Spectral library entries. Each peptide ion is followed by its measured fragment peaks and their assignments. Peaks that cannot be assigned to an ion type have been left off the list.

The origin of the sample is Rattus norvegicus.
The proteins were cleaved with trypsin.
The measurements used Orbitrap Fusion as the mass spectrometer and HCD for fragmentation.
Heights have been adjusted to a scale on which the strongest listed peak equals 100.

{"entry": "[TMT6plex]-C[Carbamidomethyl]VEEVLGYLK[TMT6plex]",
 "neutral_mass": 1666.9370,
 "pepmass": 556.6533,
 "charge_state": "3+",
 "mz": [747.354, 376.276, 489.360, 846.423, 709.445, 230.170, 618.312, 136.075, 719.360, 489.269, 652.423, 1016.528, 390.201, 818.428, 822.528, 959.506, 461.274, 590.317],
 "ab": [100, 63, 46, 41, 41, 33, 30, 29, 16, 15, 14, 13, 13, 9, 8, 6, 4, 4],
 "annotation": ["b4", "y1", "y2", "b5", "y4", "whole tag", "b3", "immonium Y", "a4", "b2", "y3", "b7", "b1", "a5", "y5", "b6", "a2", "a3"]}
Estimated confidence: 99%

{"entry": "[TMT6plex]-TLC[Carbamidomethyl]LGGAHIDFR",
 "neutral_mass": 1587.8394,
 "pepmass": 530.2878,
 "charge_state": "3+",
 "mz": [322.188, 604.334, 444.303, 331.218, 831.461, 230.170, 175.119, 576.339, 223.156, 305.161, 774.439, 550.299, 120.081, 437.215, 872.438, 416.308, 323.147, 133.043, 902.498, 687.358, 874.503, 303.223, 158.092, 344.183, 251.150, 366.178, 717.418, 209.104, 266.125],
 "ab": [100, 40, 38, 36, 23, 21, 20, 18, 13, 12, 12, 11, 11, 11, 11, 10, 9, 9, 9, 8, 8, 8, 7, 6, 6, 6, 6, 6, 5],
 "annotation": ["y2", "b3", "b2", "b1", "b6", "whole tag", "y1", "a3", "int HI-CO", "y2-NH3", "b5", "y4", "immonium F", "y3", "y8", "a2", "int GGAH", "immonium C(cam)", "b7", "y5", "a7", "a1", "y1-NH3", "y5(2+)", "int HI", "int HID", "b4", "int AH", "int GAH"]}
Estimated confidence: 99%

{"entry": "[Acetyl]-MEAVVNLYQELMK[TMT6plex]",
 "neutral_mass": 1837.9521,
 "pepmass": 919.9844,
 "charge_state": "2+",
 "mz": [374.139, 303.101, 174.058, 376.276, 230.170, 507.316, 473.206, 146.063, 620.401, 1040.567, 136.076, 749.442, 214.119, 877.505, 421.171, 201.087, 173.092, 292.129],
 "ab": [100, 73, 48, 40, 40, 33, 32, 20, 17, 15, 13, 10, 7, 6, 6, 5, 5, 4],
 "annotation": ["b3", "b2", "b1", "y1", "whole tag", "y2", "b4", "a1", "y3", "y6", "immonium Y", "y4", "int VN", "y5", "int YQE", "int EA", "int EA-CO", "int YQ"]}
Estimated confidence: 99%

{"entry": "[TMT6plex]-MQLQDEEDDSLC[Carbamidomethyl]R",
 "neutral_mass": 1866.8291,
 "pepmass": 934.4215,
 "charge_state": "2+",
 "mz": [230.170, 175.119, 535.266, 489.270, 361.211, 318.123, 158.092, 333.216, 650.293, 461.274, 845.438, 1023.405, 335.150, 602.356],
 "ab": [100, 31, 23, 21, 16, 15, 11, 9, 9, 7, 6, 6, 6, 6],
 "annotation": ["whole tag", "y1", "y4", "b2", "b1", "y2-NH3", "y1-NH3", "a1", "y5", "a2", "b5", "y8", "y2", "b3"]}
Estimated confidence: 99%

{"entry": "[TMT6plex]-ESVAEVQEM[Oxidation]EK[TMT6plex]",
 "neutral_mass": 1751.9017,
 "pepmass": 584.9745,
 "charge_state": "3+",
 "mz": [745.393, 616.351, 545.314, 230.170, 376.276, 717.398, 446.245, 505.319, 588.356, 517.319, 359.213, 487.308, 844.462, 331.218, 527.303, 418.250, 652.354, 201.087, 428.235, 781.397, 816.467],
 "ab": [100, 75, 60, 48, 44, 42, 41, 34, 31, 25, 17, 16, 9, 7, 6, 6, 5, 5, 4, 4, 4],
 "annotation": ["b5", "b4", "b3", "whole tag", "y1", "a5", "b2", "y2", "a4", "a3", "b1", "y2-H2O", "b6", "a1", "b3-H2O", "a2", "y3", "int AE", "b2-H2O", "y4", "a6"]}
Estimated confidence: 99%

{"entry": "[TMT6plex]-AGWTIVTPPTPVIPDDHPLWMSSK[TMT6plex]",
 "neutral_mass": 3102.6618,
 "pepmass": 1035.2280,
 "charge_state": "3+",
 "mz": [230.170, 645.356, 758.440, 857.508, 1077.596, 958.556, 544.309, 681.381, 550.340, 867.460, 376.276, 296.161, 169.133, 730.445, 465.173, 492.282, 516.314, 940.549, 627.344, 328.114, 740.430, 197.128, 278.150, 301.207, 463.308, 617.361, 829.513, 358.229, 159.092],
 "ab": [100, 88, 71, 61, 46, 41, 39, 29, 29, 27, 25, 24, 22, 20, 20, 20, 18, 18, 17, 15, 15, 15, 14, 14, 14, 13, 12, 12, 12],
 "annotation": ["whole tag", "b4", "b5", "b6", "y7", "b7", "b3", "y4", "y3", "y5", "y1", "int TPP", "int PV-CO", "a5", "int PDDH", "int PPTPV", "a3", "b7-H2O", "b4-H2O", "int PDD", "b5-H2O", "int PV", "int TPP-H2O", "b1", "y2", "a4", "a6", "b2", "immonium W"]}
Estimated confidence: 99%